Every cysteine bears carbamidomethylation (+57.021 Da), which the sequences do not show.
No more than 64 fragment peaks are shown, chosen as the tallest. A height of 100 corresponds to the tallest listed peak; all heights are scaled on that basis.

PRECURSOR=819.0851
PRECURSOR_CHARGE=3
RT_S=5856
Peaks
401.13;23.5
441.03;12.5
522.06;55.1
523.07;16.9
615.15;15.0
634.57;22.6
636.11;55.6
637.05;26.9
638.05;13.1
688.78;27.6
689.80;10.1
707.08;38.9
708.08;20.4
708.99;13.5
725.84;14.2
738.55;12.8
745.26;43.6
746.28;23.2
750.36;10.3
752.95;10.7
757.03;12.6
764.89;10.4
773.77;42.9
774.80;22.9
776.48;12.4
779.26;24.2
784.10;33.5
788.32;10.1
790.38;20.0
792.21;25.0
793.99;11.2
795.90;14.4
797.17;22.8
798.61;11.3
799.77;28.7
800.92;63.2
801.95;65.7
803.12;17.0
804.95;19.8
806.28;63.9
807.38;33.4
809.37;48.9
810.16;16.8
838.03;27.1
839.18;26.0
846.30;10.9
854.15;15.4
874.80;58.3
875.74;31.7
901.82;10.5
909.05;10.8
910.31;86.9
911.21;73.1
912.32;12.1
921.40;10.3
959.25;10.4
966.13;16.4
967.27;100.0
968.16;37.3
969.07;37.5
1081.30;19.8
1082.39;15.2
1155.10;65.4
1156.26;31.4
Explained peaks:
| m/z | ion |
|---|---|
| 522.06 | y4 |
| 636.11 | y5 +N |
| 707.08 | y6 +A |
| 838.03 | y7 +M |
| 909.05 | y8 +A |
| 966.13 | y9 +G |
| 688.78 | b13++ |
| 745.26 | b14++ +L |
| 773.77 | b15++ +G |
| 809.37 | b16++ +A |
| 910.31 | b18++ +MA |
| 967.27 | b19++ +N |
| 1081.30 | b21++ +PM |
| 1155.10 | b22++ +F |
| 874.80 | b17++ or y16++ |
| 523.07 | y4 isotope |
| 637.05 | y5 isotope |
Shortlist: {"SGLDPHTLLDVLDLGAMANPMFK": 0.99}
Chemical formula: C109H175N27O33S2
Mass error: +1.9 ppm
Intensity explained: 41%
Cleavages seen: 9 of 22
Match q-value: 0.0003
Neutral mass: 2454.233 Da

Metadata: enzyme=trypsin. The method of fragmentation was CID. Fragments were measured at unit resolution, so match them within 0.5 m/z.